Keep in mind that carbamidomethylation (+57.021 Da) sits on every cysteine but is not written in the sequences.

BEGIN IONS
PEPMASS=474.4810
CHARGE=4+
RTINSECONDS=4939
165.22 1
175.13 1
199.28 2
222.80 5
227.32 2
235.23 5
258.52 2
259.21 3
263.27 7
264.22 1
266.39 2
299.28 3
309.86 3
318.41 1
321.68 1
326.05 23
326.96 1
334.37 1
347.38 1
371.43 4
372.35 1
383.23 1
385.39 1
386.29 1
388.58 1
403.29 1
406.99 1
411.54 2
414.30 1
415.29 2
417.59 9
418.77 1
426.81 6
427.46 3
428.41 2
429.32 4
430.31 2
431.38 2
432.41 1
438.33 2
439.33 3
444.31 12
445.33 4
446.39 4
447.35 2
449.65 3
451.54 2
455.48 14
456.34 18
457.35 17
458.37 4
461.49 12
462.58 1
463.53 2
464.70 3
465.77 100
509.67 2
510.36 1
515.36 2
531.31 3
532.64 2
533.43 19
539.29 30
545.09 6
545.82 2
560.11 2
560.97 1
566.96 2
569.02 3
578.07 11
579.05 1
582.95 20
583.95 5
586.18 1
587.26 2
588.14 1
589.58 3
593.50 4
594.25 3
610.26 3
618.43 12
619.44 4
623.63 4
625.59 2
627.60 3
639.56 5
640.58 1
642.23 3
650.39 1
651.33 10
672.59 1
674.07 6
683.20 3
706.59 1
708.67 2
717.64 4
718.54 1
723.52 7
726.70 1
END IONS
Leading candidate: TPSSASTVSVGSSETRGER 0.90
Modified residues: none
Monoisotopic mass: 1893.9028 Da
Error: -4.2 ppm
Share of listed intensity explained: 20%
Source protein: Tumor protein 63 (TP63, Q9H3D4)
Residues: 619-637
Protein's organism: Homo sapiens
Residues the ladder does not order: T1-A5, S6-V8, V10-G11, S13-E14, T15-R19
Identified fragments:
* 618.43 = y5+
* 417.59 = y7++
* 461.49 = y8++
* 539.29 = y10++
* 582.95 = y11++
* 444.31 = b5+
* 445.33 = b5+ M+1
* 619.44 = y5+ M+1

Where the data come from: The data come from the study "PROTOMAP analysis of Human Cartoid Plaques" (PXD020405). Species of origin: Homo sapiens. The digest was prepared with trypsin. The technique used to fragment the peptides was CID. Expect fragment mass errors of up to 0.5 m/z.